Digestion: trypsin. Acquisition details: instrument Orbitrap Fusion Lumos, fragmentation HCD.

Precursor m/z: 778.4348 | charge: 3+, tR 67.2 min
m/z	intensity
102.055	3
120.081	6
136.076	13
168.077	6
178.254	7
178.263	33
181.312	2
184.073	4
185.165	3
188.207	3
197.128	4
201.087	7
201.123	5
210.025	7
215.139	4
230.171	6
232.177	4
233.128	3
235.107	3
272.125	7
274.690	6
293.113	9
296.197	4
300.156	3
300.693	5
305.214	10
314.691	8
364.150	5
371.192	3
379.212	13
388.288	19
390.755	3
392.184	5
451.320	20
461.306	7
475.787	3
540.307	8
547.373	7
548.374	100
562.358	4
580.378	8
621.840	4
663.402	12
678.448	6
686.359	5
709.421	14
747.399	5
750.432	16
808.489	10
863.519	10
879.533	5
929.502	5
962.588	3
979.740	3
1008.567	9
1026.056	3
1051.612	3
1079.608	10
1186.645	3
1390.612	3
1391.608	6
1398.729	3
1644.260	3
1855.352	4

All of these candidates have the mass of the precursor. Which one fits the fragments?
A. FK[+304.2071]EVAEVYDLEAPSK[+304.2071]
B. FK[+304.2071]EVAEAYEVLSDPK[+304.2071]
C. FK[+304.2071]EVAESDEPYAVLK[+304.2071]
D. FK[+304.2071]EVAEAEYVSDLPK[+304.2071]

Answer B: FK[+304.2071]EVAEAYEVLSDPK[+304.2071].

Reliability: high
Peak annotations: 451.32 is y1, 548.37 is y2, 274.69 is y2(2+), 663.40 is y3, 750.43 is y4, 863.52 is y5, 962.59 is y6, 580.38 is b2, 709.42 is b3, 808.49 is b4, 879.53 is b5, 1008.57 is b6, 1079.61 is b7, 540.31 is b7(2+), 621.84 is b8(2+), 686.36 is b9(2+), 1051.61 is a7, 201.09 is int AE, 201.12 is int LS, 235.11 is int AY, 272.13 is int AEA, 293.11 is int YE, 300.16 is int EVA, 364.15 is int EAY, 371.19 is int VAEA, 392.18 is int YEV, 102.06 is immonium E, 120.08 is immonium F, 136.08 is immonium Y, 305.21 is cleaved tag